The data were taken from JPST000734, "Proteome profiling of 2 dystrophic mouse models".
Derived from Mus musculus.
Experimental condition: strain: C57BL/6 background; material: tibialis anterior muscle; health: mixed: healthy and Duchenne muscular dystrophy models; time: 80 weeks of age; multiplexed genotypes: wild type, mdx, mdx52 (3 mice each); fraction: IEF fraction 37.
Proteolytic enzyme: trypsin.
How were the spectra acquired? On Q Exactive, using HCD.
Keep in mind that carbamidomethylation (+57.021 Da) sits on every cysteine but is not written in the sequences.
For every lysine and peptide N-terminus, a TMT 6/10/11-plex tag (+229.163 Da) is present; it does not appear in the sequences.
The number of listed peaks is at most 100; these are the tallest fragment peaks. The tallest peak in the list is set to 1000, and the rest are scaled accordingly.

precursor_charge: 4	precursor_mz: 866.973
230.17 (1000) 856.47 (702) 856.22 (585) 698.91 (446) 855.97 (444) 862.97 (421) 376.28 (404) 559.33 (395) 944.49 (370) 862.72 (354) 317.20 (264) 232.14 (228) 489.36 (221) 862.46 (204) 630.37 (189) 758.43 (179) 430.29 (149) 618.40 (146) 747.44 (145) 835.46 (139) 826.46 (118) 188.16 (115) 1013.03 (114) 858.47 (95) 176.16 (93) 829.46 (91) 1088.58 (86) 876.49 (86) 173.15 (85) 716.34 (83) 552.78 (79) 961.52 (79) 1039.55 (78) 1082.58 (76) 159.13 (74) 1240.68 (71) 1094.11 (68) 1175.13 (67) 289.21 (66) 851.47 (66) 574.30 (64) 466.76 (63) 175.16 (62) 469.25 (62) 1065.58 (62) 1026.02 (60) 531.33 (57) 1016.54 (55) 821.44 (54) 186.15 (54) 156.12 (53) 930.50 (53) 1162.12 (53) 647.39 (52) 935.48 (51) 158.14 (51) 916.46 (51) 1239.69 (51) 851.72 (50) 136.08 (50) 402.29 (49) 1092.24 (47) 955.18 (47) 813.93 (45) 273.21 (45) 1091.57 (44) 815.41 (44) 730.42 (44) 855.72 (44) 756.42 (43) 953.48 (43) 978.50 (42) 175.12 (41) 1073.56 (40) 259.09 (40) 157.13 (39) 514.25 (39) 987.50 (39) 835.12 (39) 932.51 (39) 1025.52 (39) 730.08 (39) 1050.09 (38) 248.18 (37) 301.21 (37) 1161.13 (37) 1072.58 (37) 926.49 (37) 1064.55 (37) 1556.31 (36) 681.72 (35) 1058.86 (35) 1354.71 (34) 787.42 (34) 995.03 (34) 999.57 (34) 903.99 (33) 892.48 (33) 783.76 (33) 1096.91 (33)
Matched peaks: 376.28: y1; 489.36: y2; 618.40: y3; 747.44: y4; 876.49: y5; 1039.55: y6; 698.91: y7 2+; 756.42: y8 2+; 999.57: y10 2+; 1050.09: y11 2+; 1175.13: y13 2+; 783.76: y13 3+; 317.20: b1; 430.29: b2; 730.42: y4-NH3; 289.21: a1; 402.29: a2; 862.46: p-H2O 4+; 862.72: p-NH3 4+; 136.08: imm(Y); 230.17: cleaved tag; 862.97: p-NH3 4+ isotope
What it could be:
1. SLIASE[Methyl]E[Methyl]EYSTKEDKYEEEIK: 0.25
2. SLIASE[Methyl]EE[Methyl]YSTKEDKYEEEIK: 0.25
3. SLIASEE[Methyl]E[Methyl]YSTKEDKYEEEIK: 0.25
The fragments leave the site open.
Protein: Isoform 2 of Tropomyosin beta chain (Tpm2, P58774-2)
Taxon: Mus musculus